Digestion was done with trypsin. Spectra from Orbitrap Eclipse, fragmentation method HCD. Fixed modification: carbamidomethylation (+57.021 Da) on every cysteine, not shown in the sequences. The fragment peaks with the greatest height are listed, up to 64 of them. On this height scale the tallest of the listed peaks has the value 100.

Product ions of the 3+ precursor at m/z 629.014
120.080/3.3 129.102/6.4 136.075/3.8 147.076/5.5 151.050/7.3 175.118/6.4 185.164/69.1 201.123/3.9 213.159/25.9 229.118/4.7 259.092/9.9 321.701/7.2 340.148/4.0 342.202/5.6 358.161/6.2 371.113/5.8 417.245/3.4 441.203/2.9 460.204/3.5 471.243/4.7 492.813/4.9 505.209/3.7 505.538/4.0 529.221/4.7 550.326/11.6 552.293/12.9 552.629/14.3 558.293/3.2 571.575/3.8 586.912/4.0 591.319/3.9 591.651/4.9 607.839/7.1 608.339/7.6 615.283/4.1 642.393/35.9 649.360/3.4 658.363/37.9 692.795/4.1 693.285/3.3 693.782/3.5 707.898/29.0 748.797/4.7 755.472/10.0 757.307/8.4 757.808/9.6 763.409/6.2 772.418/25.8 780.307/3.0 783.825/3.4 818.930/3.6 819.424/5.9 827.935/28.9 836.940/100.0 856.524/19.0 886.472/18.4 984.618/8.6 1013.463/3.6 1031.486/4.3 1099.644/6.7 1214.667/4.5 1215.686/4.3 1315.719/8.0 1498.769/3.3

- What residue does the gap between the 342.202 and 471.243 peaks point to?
  gap=129.041; residue=glutamate (E); residue mass=129.043

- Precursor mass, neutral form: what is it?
  That works out to 1884.020 Da: (m/z − 1.00728) × 3.

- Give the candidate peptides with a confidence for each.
  LVEEVTDDKTLPKLER (confidence 99%)

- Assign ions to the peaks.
  836.940 y14++
185.164 a2
658.363 y11++
642.393 y5
707.898 y12++
827.935 y14-H2O++
213.159 b2
772.418 y13++
856.524 y7
886.472 y15++
550.326 y9++
755.472 y6
259.092 int(EE)
984.618 y8
1315.719 y11
608.339 y10++ M+1
321.701 y5++
607.839 y10++
1099.644 y9
175.118 y1
358.161 int(VEE)
763.409 y13-H2O++
342.202 b3
492.813 y8++
591.651 y15+++ M+1
471.243 b4
229.118 int(VE)
1214.667 y10
340.148 int(VEE-H2O)
201.123 int(VT)
591.319 y15+++
460.204 int(TDDK)
649.360 y11-H2O++
417.245 y3
558.293 y14+++